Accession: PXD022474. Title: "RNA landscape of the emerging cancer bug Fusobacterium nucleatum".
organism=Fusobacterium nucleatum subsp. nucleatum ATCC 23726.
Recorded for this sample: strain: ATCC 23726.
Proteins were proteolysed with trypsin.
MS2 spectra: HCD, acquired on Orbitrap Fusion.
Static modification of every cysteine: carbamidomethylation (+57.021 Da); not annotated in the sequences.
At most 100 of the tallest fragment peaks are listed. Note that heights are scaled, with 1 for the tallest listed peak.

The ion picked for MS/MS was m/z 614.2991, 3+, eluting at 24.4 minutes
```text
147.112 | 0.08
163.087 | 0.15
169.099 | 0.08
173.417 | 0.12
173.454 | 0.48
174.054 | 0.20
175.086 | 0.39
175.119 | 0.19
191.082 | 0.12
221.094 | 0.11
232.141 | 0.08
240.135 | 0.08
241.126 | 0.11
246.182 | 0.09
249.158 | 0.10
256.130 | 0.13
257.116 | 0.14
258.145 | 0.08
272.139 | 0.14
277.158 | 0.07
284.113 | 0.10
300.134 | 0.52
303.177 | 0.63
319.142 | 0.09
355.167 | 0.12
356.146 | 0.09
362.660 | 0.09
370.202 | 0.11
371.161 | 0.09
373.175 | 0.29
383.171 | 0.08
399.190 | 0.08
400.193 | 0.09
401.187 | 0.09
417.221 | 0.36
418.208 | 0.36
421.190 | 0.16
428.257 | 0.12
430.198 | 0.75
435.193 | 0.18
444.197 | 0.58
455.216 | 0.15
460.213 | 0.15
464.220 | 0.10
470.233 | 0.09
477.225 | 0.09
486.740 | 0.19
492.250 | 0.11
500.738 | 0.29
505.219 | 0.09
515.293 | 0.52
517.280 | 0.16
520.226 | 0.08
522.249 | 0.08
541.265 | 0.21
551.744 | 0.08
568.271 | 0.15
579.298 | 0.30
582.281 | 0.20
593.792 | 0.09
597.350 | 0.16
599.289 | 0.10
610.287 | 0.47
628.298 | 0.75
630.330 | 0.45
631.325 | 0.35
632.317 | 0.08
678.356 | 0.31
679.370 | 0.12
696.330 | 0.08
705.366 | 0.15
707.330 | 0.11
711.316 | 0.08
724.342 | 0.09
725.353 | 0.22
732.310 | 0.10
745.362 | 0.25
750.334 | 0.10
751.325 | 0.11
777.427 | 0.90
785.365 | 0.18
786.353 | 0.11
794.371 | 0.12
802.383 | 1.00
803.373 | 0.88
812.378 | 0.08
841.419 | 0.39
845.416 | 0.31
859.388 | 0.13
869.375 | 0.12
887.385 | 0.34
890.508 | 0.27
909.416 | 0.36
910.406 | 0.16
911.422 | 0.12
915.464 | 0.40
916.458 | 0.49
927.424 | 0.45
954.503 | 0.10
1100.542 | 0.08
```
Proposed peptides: {"YGFHGTSHLYVSGIM[Oxidation]R": "99%"}
Theoretical neutral mass: 1839.8726 Da
Bonds covered: 9 of 15
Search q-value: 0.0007
Protein match: Acetate kinase (ackA, Q8RED7)
Residues: 178-193
Observed mass: 1839.875 Da
Residues the ladder does not order: Y1-G2, F3-H4, G5-S7, G13-M15
Ions assigned: [(175.119, "y1"), (221.094, "b2"), (240.135, "int SGI-H2O"), (258.145, "int SGI"), (383.171, "int HGTS"), (418.208, "y3-NH3"), (435.193, "b8-H2O++"), (444.197, "b8++"), (477.225, "a4"), (492.250, "y4"), (500.738, "b9++"), (505.219, "b4"), (515.293, "y5-CH4SO"), (579.298, "y5"), (631.325, "y11-H2O++"), (678.356, "y6"), (732.310, "b7-H2O"), (750.334, "b7"), (777.427, "y7-CH4SO"), (802.383, "y14-NH3++"), (841.419, "y7"), (859.388, "a8"), (869.375, "b8-H2O"), (887.385, "b8"), (890.508, "y8-CH4SO"), (954.503, "y8")]